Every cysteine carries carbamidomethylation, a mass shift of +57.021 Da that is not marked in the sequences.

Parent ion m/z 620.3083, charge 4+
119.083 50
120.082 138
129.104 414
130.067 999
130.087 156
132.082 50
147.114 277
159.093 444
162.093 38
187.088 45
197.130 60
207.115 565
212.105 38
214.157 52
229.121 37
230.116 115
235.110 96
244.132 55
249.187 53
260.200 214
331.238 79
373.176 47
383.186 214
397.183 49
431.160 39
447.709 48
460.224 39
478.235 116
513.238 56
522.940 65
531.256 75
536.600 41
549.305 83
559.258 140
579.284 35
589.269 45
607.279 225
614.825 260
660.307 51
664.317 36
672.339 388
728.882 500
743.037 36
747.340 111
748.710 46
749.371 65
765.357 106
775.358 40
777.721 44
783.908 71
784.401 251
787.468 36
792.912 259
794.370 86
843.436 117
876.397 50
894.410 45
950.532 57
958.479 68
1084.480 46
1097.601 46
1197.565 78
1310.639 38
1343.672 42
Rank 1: SFKDEWTQLDMFYRNWALK 99%
Formula: C116H164N28O31S | Precursor error: +8.2 ppm | Explained intensity: 69% | Cleavages seen: 14 of 18 | Protein match: L-aminoadipate-semialdehyde dehydrogenase-phosphopantetheinyl transferase (AASDHPPT, Q9NRN7) | Position in protein: 162-180
Annotated peaks:
207.115 a2+
728.882 y11++
159.093 imm W
129.104 y1-H2O+
672.339 y10++
147.114 y1+
614.825 y9++
792.912 y12++
784.401 y12-NH3++
607.279 b5+
260.200 y2+
130.087 y1-NH3+
559.258 internal KDEW
120.082 imm F
843.436 y13++
478.235 b4+
230.116 internal TQ
235.110 b2+
549.305 y8++
331.238 y3+
783.908 y12-H2O++
950.532 y7+
244.132 internal KD
876.397 b7-H2O+
397.183 b6++
447.709 b7++
373.176 internal KDE
1097.601 y8+
748.710 y17+++
894.410 b7+
589.269 b5-H2O+
1343.672 y10+
431.160 internal DEW
460.224 b4-H2O+
212.105 internal TQ-H2O
229.121 internal LD
787.468 y6+
579.284 a5+

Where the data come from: Organism of origin: Homo sapiens. The protease used was trypsin. Dissociation method: HCD.